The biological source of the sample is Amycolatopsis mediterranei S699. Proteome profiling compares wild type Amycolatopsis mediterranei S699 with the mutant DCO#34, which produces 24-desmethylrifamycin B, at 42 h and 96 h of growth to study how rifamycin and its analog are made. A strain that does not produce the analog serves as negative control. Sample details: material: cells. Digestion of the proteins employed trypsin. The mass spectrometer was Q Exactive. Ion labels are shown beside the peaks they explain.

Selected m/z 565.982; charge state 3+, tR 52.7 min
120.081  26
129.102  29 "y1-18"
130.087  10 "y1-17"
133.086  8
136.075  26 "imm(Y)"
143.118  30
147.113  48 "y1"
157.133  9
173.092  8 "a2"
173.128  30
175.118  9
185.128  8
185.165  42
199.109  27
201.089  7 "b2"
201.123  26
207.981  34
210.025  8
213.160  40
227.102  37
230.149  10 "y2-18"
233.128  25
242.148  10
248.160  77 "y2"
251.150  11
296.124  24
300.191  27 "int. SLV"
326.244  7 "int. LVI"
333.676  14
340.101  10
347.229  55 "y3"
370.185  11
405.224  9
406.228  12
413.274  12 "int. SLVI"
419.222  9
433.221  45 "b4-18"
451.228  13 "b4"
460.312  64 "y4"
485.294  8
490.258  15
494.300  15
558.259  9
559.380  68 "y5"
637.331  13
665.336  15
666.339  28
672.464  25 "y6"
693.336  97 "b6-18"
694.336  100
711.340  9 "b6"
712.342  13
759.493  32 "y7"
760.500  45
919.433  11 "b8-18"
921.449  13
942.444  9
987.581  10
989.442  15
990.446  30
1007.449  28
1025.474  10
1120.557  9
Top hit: EALHPYPESLVIVTK - 99%
Molecular formula: C79H126N18O23 | Calculated monoisotopic mass: 1694.9243 Da | Backbone bonds with an ion: 10 of 14 | Source protein: Oxidoreductase (RAM_41750, A0A9R0P5V8) | Order taken from the database: E1-A2, L3-H4, P5-Y6, P7-E8